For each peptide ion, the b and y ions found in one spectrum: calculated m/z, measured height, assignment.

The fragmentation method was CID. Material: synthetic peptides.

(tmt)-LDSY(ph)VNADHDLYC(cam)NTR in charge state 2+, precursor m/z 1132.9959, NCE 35
343.254;60 <b1>
390.210;20 <y3>
458.281;529 <b2>
539.740;20 <y8++>
545.313;40 <b3>
550.240;80 <y4>
713.304;120 <y5>
720.306;20 <b10++>
739.328;20 <y12++>
776.848;10 <b11++>
788.343;110 <b4>
826.388;549 <y6>
858.379;30 <b12++>
860.843;40 <y13++>
887.411;110 <b5>
904.359;100 <y14++>
938.395;20 <b13++>
941.415;120 <y7>
961.872;60 <y15++>
995.416;40 <b14++>
1001.454;130 <b6>
1045.940;140 <b15++>
1072.491;110 <b7>
1078.474;999 <y8>
1187.518;699 <b8>
1193.500;100 <y9>
1264.537;80 <y10>
1324.577;100 <b9>
1378.580;110 <y11>
1439.604;220 <b10>
1477.649;40 <y12>
1552.688;50 <b11>
1715.752;40 <b12>
1720.678;10 <y13>
1807.711;180 <y14>
1922.737;10 <y15>
1989.825;20 <b14>

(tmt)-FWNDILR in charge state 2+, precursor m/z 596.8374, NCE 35
175.119;70 <y1>
288.203;20 <y2>
377.239;100 <b1>
401.287;649 <y3>
516.314;20 <y4>
563.318;60 <b2>
630.357;40 <y5>
677.361;50 <b3>
792.388;999 <b4>
816.436;170 <y6>
905.472;240 <b5>
1018.556;170 <b6>

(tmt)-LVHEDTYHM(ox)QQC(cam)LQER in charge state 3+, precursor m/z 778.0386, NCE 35
412.229;125 <b5++>
432.220;125 <y3>
442.323;250 <b2>
462.753;250 <b6++>
545.304;125 <y4>
579.382;125 <b3>
612.814;874 <b8++>
623.277;624 <y9++>
686.332;375 <b9++>
704.808;125 <y10++>
705.335;500 <y5>
708.424;250 <b4>
755.332;749 <y11++>
812.846;250 <y12++>
814.390;125 <b11++>
823.451;999 <b5>
833.393;375 <y6>
924.499;250 <b6>
945.897;125 <y14++>
950.948;125 <b13++>
961.452;624 <y7>
995.431;125 <y15++>
1079.498;250 <b15++>
1087.562;749 <b7>
1108.487;375 <y8>
1245.546;125 <y9>

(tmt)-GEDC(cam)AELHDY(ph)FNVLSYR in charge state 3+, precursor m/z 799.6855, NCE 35
287.192;10 <b1>
338.182;50 <y2>
376.208;240 <y6++>
416.234;50 <b2>
425.214;200 <y3>
531.261;400 <b3>
538.298;300 <y4>
571.258;260 <y8++>
628.771;270 <y9++>
637.367;180 <y5>
691.292;150 <b4>
697.300;989 <y10++>
750.289;420 <b10++>
751.410;330 <y6>
753.842;729 <y11++>
762.329;440 <b5>
818.364;30 <y12++>
823.823;90 <b11++>
853.882;160 <y13++>
880.845;350 <b12++>
891.372;999 <b6>
898.478;240 <y7>
930.379;450 <b13++>
933.898;290 <y14++>
986.921;340 <b14++>
991.411;80 <y15++>
1004.456;829 <b7>
1030.437;40 <b15++>
1055.932;60 <y16++>
1111.969;110 <b16++>
1141.515;300 <b8>
1256.542;639 <b9>
1393.594;140 <y10>
1506.678;20 <y11>

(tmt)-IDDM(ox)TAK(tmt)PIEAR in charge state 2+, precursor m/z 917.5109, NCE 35
343.254;100 <b1>
375.199;40 <y3>
458.281;450 <b2>
471.800;10 <y6++>
488.283;10 <y4>
507.319;30 <y7++>
557.843;30 <y8++>
573.308;999 <b3>
585.336;460 <y5>
625.347;20 <b7++>
631.360;190 <y9++>
673.873;20 <b8++>
688.874;230 <y10++>
720.344;30 <b4>
730.415;30 <b9++>
746.387;70 <y11++>
794.936;40 <b10++>
821.391;30 <b5>
830.455;140 <b11++>
892.428;100 <b6>
942.593;150 <y6>
1013.630;120 <y7>
1114.678;80 <y8>
1249.686;210 <b7>
1261.714;380 <y9>
1376.740;150 <y10>
1459.823;20 <b9>
1491.767;60 <y11>
1588.866;190 <b10>
1659.903;70 <b11>

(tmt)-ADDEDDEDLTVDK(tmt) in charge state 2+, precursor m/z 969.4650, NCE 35
301.207;40 <b1>
376.276;739 <y1>
416.234;270 <b2>
491.303;180 <y2>
531.261;649 <b3>
590.371;150 <y3>
660.304;130 <b4>
691.419;190 <y4>
775.331;639 <b5>
804.503;899 <y5>
819.365;10 <y12++>
890.358;999 <b6>
919.530;200 <y6>
1019.400;170 <b7>
1048.572;549 <y7>
1134.427;959 <b8>
1163.599;509 <y8>
1247.511;160 <b9>
1278.626;110 <y9>
1348.559;90 <b10>
1407.669;340 <y10>
1447.627;80 <b11>
1522.696;200 <y11>
1562.654;609 <b12>
1637.723;40 <y12>

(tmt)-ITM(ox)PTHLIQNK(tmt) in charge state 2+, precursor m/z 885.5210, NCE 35
343.254;166 <b1>
376.276;190 <y1>
444.302;274 <b2>
490.319;166 <y2>
491.306;36 <y6++>
576.836;12 <b8++>
590.356;107 <y8++>
591.337;321 <b3>
618.377;357 <y3>
640.865;24 <b9++>
663.874;48 <y9++>
688.390;24 <b4>
697.887;48 <b10++>
714.398;262 <y10++>
731.461;297 <y4>
789.438;83 <b5>
844.545;999 <y5>
926.497;107 <b6>
981.604;202 <y6>
1039.581;143 <b7>
1082.652;48 <y7>
1152.665;178 <b8>
1179.705;999 <y8>
1280.723;83 <b9>
1326.740;107 <y9>
1394.766;119 <b10>
1427.788;202 <y10>

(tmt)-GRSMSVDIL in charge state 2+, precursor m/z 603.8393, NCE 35
374.702;20 <b5++>
424.237;20 <b6++>
481.750;999 <b7++>
538.292;190 <b8++>
847.466;10 <b6>
962.493;30 <b7>

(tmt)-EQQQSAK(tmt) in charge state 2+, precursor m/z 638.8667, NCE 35
331.705;210 <y4++>
359.213;979 <b1>
376.276;839 <y1>
447.313;400 <y2>
487.271;699 <b2>
534.345;679 <y3>
615.330;999 <b3>
662.403;420 <y4>
743.389;539 <b4>
790.462;579 <y5>
830.421;340 <b5>
901.458;969 <b6>
918.521;819 <y6>

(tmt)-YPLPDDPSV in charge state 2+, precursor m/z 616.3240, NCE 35
205.118;20 <y2>
302.171;440 <y3>
393.234;260 <b1>
417.198;70 <y4>
532.225;20 <y5>
603.370;999 <b3>
629.278;879 <y6>
700.423;10 <b4>
815.450;110 <b5>
839.415;250 <y8>
930.477;959 <b6>
1114.562;20 <b8>

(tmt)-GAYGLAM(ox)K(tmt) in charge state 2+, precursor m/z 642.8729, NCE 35
287.192;70 <b1>
358.229;140 <b2>
376.276;250 <y1>
382.731;20 <y5++>
464.262;30 <y6++>
499.781;40 <y7++>
521.292;190 <b3>
523.311;100 <y2>
578.314;230 <b4>
594.348;999 <y3>
691.398;200 <b5>
707.432;50 <y4>
762.435;190 <b6>
764.454;130 <y5>
909.470;80 <b7>
927.517;150 <y6>
998.554;40 <y7>